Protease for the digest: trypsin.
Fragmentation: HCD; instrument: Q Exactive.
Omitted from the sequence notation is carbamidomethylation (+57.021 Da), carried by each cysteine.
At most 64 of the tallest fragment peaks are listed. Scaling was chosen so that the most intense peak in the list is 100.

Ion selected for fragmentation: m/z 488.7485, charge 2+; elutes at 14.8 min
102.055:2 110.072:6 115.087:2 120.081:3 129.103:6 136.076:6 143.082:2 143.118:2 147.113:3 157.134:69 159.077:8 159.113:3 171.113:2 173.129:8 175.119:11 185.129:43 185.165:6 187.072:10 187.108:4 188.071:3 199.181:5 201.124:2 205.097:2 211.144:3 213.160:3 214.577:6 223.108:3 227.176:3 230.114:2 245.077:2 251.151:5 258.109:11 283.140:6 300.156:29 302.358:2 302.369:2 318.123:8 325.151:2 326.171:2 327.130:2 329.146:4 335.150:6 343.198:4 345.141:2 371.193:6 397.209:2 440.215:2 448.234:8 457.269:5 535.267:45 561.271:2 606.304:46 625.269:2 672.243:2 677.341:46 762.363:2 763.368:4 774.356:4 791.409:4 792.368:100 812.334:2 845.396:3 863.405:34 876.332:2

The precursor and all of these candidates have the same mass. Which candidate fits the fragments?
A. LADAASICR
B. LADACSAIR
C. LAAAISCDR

Option A: LADAASICR. Matches (b and y ions) = 11 for A, 8 for B and 4 for C.

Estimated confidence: 99%
Fragment matches: 115.087 = AA-CO internal | 143.082 = AA internal | 157.134 = a2+ | 159.077 = AS internal | 173.129 = SI-CO internal | 175.119 = y1+ | 185.129 = b2+ | 187.072 = AD internal | 201.124 = SI internal | 230.114 = AAS internal | 258.109 = ADA internal | 300.156 = b3+ | 318.123 = y2-NH3+ | 329.146 = ADAA internal | 335.150 = y2+ | 343.198 = a4+ | 345.141 = DAAS internal | 371.193 = b4+ | 448.234 = y3+ | 535.267 = y4+ | 606.304 = y5+ | 677.341 = y6+ | 774.356 = y7-H2O+ | 792.368 = y7+ | 845.396 = y8-H2O+ | 863.405 = y8+